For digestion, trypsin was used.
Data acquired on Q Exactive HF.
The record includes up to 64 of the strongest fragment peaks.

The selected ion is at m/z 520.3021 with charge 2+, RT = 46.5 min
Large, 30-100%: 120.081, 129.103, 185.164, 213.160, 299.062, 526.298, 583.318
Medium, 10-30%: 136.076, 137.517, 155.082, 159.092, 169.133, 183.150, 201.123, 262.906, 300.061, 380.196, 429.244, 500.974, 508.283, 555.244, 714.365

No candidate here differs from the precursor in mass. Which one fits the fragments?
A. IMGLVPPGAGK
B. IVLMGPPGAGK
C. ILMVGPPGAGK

It's B: IVLMGPPGAGK.

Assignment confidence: 0.99
Explained peaks: 429.244 is y5+, 526.298 is y6+, 583.318 is y7+, 714.365 is y8+, 213.160 is b2+, 129.103 is y1-H2O+, 185.164 is a2+, 380.196 is internal-PPGAG